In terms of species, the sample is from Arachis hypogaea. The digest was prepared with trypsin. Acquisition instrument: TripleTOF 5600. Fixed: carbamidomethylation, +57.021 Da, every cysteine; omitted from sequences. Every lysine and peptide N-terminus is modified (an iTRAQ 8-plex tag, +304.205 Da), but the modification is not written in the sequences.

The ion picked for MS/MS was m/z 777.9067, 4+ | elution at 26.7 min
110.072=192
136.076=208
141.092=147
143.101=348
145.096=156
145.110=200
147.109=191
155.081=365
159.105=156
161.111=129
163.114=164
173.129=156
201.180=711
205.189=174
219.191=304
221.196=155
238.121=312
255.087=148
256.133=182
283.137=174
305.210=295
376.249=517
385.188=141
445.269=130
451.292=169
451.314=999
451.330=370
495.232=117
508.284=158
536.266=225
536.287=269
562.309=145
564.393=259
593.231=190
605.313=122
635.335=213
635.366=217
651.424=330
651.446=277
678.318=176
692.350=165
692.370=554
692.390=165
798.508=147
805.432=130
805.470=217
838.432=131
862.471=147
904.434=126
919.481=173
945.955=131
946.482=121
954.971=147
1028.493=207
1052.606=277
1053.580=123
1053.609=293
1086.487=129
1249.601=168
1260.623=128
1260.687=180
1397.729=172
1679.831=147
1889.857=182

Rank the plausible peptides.
1) ACVGIGGPEDHPGQQTFPGTFSIK (99%)

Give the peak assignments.
m/z 110.072: immonium H
m/z 305.210: intact tag
m/z 376.249: b1
m/z 451.314: y1
m/z 508.284: a2
m/z 536.287: b2
m/z 564.393: y2
m/z 651.424: y3
m/z 692.370: b4
m/z 798.508: y4
m/z 805.470: b5
m/z 862.471: b6
m/z 904.434: b15^2
m/z 919.481: b7
m/z 945.955: b16-H2O^2
m/z 954.971: b16^2
m/z 1028.493: b17^2
m/z 1053.609: y7
m/z 1260.623: b10
m/z 1679.831: b14

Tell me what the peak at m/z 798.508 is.
The ion y4 accounts for m/z 798.508: the last 4 residues (FSIK), charge 1+.

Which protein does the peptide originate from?
Uncharacterized protein (Ahy_B05g074262, A0A444YYD4), residues 122 to 145.